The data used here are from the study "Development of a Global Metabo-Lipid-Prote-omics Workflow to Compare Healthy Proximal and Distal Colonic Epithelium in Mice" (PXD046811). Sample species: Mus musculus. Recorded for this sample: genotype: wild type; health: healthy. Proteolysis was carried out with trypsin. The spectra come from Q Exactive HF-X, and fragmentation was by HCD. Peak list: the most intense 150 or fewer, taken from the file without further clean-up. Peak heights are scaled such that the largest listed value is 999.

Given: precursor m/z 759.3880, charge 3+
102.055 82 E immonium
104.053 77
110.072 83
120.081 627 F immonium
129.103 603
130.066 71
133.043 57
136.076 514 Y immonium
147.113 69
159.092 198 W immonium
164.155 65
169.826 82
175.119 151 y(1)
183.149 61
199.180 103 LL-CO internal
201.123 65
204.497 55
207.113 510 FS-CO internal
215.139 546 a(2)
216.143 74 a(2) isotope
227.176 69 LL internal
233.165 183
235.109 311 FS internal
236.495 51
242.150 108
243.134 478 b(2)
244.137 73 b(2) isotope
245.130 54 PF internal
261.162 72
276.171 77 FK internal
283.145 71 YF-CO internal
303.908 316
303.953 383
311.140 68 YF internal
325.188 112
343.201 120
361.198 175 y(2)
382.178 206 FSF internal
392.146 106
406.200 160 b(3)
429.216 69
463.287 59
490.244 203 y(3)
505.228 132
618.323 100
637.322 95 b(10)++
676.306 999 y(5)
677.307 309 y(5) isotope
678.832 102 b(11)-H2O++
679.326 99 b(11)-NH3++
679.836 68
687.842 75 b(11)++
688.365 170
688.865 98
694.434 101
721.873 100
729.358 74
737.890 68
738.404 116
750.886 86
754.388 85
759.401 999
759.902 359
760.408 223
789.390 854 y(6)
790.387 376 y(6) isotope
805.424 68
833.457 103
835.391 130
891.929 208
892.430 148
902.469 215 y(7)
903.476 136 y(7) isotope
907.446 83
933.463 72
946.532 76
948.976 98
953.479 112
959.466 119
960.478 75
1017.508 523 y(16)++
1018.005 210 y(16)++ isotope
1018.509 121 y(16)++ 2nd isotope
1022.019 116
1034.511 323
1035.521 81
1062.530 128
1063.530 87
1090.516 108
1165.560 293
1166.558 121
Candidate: LEYFKPFSFNTLLGEEWR
Est. probability: 0.99
Elemental formula: C110H154N24O29
Error: +4.7 ppm
Matched intensity: 52%
Backbone bonds with an ion: 9 of 17
Source protein: UPF0462 protein C4orf33 homolog (D3Ertd751e, Q8BGN2)
Taxon: Mus musculus
Residues whose order the peaks leave open: L1-E2, F4-N10, G14-E15